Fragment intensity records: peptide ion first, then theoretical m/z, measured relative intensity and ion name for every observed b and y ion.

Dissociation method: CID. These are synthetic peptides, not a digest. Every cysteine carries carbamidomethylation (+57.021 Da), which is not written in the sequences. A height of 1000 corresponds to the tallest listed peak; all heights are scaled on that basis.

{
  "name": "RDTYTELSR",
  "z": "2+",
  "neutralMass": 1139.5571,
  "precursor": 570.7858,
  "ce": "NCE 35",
  "MZ": [984.463, 966.453, 879.421, 869.436, 768.389, 766.337, 637.294, 605.325, 536.246, 504.278, 492.735, 440.214, 375.235, 373.183, 272.135, 175.119],
  "rel_int": [435, 478, 391, 652, 174, 1000, 87, 87, 174, 130, 43, 43, 913, 87, 348, 174],
  "ion": ["y(8)", "b(8)", "b(7)", "y(7)", "y(6)", "b(6)", "b(5)", "y(5)", "b(4)", "y(4)", "y(8)++", "b(7)++", "y(3)", "b(3)", "b(2)", "y(1)"]
}

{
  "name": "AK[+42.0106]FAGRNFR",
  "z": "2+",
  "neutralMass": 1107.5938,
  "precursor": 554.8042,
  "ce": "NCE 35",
  "MZ": [934.489, 867.458, 787.421, 720.390, 673.378, 649.353, 592.331, 519.286, 517.277, 467.748, 460.255, 436.230, 434.233, 394.214, 389.218, 360.699, 337.193, 325.180, 322.187, 242.150, 175.119],
  "rel_int": [230, 80, 90, 40, 80, 40, 10, 1000, 20, 200, 50, 110, 90, 10, 180, 40, 20, 70, 60, 280, 100],
  "ion": ["b(8)", "y(7)", "b(7)", "y(6)", "b(6)", "y(5)", "y(4)", "y(8)++", "b(5)", "b(8)++", "b(4)", "y(3)", "y(7)++", "b(7)++", "b(3)", "y(6)++", "b(6)++", "y(5)++", "y(2)", "b(2)", "y(1)"]
}

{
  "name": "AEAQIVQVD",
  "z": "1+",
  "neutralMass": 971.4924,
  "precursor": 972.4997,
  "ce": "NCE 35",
  "MZ": [839.462, 772.420, 740.394, 701.383, 612.335, 573.324, 513.267, 460.240, 400.183],
  "rel_int": [1000, 20, 240, 20, 250, 20, 80, 10, 10],
  "ion": ["b(8)", "y(7)", "b(7)", "y(6)", "b(6)", "y(5)", "b(5)", "y(4)", "b(4)"]
}

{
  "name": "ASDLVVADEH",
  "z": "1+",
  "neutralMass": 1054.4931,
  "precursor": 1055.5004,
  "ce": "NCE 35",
  "MZ": [984.463, 900.431, 897.431, 782.404, 771.388, 669.320, 656.361, 585.324, 570.252, 486.256, 471.183, 400.146, 387.187],
  "rel_int": [50, 760, 240, 700, 450, 290, 250, 390, 1000, 450, 880, 310, 140],
  "ion": ["y(9)", "b(9)", "y(8)", "y(7)", "b(8)", "y(6)", "b(7)", "b(6)", "y(5)", "b(5)", "y(4)", "y(3)", "b(4)"]
}

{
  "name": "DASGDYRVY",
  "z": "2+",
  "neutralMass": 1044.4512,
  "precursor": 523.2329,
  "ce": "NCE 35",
  "MZ": [864.385, 859.394, 772.362, 765.316, 715.341, 609.215, 600.314, 465.719, 446.152, 437.251, 432.696, 430.201, 386.685, 383.162, 358.174, 331.125, 281.150, 274.103, 187.071, 182.081],
  "rel_int": [620, 1000, 680, 220, 240, 100, 460, 80, 260, 230, 180, 750, 20, 40, 30, 60, 140, 230, 350, 310],
  "ion": ["b(8)", "y(7)", "y(6)", "b(7)", "y(5)", "b(6)", "y(4)", "y(8)++", "b(5)", "y(3)", "b(8)++", "y(7)++", "y(6)++", "b(7)++", "y(5)++", "b(4)", "y(2)", "b(3)", "b(2)", "y(1)"]
}